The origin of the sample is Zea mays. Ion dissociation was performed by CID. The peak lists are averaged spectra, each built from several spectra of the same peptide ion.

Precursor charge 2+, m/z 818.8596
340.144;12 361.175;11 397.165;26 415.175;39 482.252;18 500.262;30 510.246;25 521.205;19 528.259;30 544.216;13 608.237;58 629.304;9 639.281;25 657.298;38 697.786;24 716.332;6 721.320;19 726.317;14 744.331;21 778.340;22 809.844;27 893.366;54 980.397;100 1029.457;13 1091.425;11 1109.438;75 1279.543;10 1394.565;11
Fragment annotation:
361.175 y3 +EGR
521.205 y4 +C(cam)
608.237 y5 +S
721.320 y6 +I
778.340 y7 +G
893.366 y8 +N(deam)
980.397 y9 +S
1109.438 y10 +E
1279.543 y12 +GL
1394.565 y13 +D
697.786 y13(2+)
415.175 b4
528.259 b5 +L
657.298 b6 +E
744.331 b7 +S
1029.457 b10 +N(deam)GI
1091.425 y10-H2O
340.144 b3-H2O
397.165 b4-H2O
510.246 b5-H2O
726.317 b7-H2O
500.262 a5
629.304 a6
716.332 a7
809.844 precursor-H2O(2+)
Best hit: EIDGLESN(deam)GISC(cam)EGR
P(correct): 99%
Mods: deamidation on N8 and carbamidomethylation on C12
Formula: C64H105N19O29S
Matched intensity: 93%
Bonds covered: 11 of 14
Order not fixed by the main ion series: E1-I2, E13-R15